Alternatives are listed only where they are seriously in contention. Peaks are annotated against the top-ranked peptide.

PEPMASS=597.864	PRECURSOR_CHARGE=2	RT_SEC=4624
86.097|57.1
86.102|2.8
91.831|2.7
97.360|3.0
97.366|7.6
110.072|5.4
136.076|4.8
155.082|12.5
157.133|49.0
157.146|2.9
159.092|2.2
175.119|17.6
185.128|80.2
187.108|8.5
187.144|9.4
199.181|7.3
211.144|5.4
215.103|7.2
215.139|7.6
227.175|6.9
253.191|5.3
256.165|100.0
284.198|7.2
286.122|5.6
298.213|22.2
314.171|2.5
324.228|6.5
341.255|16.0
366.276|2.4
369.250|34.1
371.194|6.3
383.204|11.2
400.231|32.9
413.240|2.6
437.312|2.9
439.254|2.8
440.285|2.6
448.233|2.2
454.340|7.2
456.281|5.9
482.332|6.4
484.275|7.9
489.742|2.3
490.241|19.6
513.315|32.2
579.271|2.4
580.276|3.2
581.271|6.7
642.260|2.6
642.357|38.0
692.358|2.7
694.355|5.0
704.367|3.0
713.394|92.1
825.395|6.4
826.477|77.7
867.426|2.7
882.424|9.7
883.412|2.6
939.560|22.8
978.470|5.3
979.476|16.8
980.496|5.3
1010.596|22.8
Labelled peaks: 175.12 y1 | 400.23 y3 | 513.32 y4 | 642.36 y5 | 713.39 y6 | 826.48 y7 | 939.56 y8 | 1010.60 y9 | 185.13 b2 | 256.17 b3 | 369.25 b4 | 482.33 b5 | 383.20 y3-NH3 | 157.13 a2 | 341.26 a4 | 454.34 a5 | 199.18 LL-CO internal | 211.14 LP internal | 227.18 LL internal | 298.21 LAL internal | 314.17 LAE internal | 86.10 Imm-L/I
Interpretation: ALALLAELPQR (prob. 99%)
Molecular formula: C54H95N15O15
Calculated monoisotopic mass: 1193.7132 Da
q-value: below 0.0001
Protein: LAO/AO transport system ATPase (Pden_2431, A1B4S4)
Location: 34-44
Residues whose order the peaks leave open: A1-L2, P9-Q10

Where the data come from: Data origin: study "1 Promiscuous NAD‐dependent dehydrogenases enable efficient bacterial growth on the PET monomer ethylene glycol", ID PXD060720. Derived from Paracoccus denitrificans SD1. The sample: material: cells. The digestion used trypsin. Acquisition details: instrument Orbitrap Exploris 480, fragmentation HCD.